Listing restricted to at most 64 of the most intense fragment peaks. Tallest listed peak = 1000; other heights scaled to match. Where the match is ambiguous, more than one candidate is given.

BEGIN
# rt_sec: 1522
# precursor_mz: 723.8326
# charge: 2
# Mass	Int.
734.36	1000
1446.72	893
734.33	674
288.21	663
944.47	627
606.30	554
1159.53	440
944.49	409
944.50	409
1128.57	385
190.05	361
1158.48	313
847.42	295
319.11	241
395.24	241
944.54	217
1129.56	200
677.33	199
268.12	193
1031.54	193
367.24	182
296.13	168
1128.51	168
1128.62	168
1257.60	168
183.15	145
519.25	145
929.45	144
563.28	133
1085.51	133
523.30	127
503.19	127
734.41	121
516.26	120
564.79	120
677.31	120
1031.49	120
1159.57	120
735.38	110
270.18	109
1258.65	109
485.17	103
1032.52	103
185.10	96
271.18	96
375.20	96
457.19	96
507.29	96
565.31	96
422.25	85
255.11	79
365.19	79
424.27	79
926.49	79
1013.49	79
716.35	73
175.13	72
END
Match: [Acetyl]-M[Oxidation]EPSPIGASGSAER (confidence 99%)
Modifications: acetylation on the N-terminus and oxidation on M1 | Elemental formula: C58H95N17O24S | Bonds covered: 10 of 13 | Protein: Protein RER1 (B6U8R2) | Residues: 1-14 | Species: Zea mays | Precursor neutral mass: 1445.651 Da | Residues the ladder does not order: G10-S11, A12-R14
Fragment assignments: 190.05: b1 | 319.11: b2 | 375.20: y3 | 395.24: internal-PSPI | 485.17: b4-H2O | 503.19: b4 | 516.26: y11^2 | 519.25: y5 | 564.79: y12^2 | 606.30: y6 | 677.33: y7 | 716.35: y8-H2O | 734.33: y8 | 847.42: y9 | 926.49: y10-H2O | 944.47: y10 | 1013.49: y11-H2O | 1031.49: y11 | 1128.57: y12 | 1129.56: y12 M+1 | 1257.60: y13

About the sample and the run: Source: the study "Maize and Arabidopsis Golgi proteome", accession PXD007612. The study's record names Arabidopsis thaliana and Zea mays. The digesting enzyme was trypsin. The mass spectrometer used for acquisition was TripleTOF 5600.